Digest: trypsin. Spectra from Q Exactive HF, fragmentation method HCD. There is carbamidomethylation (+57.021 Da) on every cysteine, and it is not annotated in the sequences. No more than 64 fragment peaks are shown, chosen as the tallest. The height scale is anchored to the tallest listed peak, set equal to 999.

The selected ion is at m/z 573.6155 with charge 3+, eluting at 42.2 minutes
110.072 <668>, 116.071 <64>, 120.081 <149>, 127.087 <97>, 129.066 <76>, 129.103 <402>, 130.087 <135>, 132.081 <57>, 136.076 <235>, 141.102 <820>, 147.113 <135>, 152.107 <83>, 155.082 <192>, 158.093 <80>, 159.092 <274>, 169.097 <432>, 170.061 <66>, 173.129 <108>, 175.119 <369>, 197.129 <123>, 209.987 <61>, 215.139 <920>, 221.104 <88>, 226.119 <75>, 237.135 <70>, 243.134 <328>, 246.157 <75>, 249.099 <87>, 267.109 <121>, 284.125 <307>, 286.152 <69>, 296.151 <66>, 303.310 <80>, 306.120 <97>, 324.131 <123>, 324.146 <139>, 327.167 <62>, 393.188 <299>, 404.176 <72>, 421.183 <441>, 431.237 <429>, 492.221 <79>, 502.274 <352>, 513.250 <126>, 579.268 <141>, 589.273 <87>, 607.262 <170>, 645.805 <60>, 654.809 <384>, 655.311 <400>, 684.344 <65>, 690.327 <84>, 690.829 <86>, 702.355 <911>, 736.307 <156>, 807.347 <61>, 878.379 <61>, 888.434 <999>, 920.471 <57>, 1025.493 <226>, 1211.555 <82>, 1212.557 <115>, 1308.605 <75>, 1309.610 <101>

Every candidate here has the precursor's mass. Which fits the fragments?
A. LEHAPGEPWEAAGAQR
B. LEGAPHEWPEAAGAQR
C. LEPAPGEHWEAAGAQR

Pick C, LEPAPGEHWEAAGAQR.

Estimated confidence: very strong
Ions assigned:
888.434 → y8
215.139 → a2
702.355 → y7
141.102 → internal PA-CO
110.072 → imm. H
421.183 → internal PGEH
169.097 → internal PA
431.237 → y4
655.311 → y12²⁺ 13C
654.809 → y12²⁺
175.119 → y1
502.274 → y5
243.134 → b2
284.125 → internal PGE
159.092 → imm. W
1025.493 → y9
155.082 → internal PG
607.262 → internal PGEHW
736.307 → internal PGEHWE
324.146 → internal HW
513.250 → y9²⁺
324.131 → internal GEH
267.109 → internal EH
1212.557 → y11 13C
1309.610 → y12 13C
306.120 → internal GEH-H2O
127.087 → internal PG-CO
249.099 → internal EH-H2O
589.273 → internal PAPGEH
690.829 → y13²⁺ 13C
690.327 → y13²⁺
1211.555 → y11
158.093 → y1-NH3
129.066 → internal AG
226.119 → internal APG
1308.605 → y12
286.152 → y2-NH3
296.151 → internal HW-CO
684.344 → y7-H2O
645.805 → y12-H2O²⁺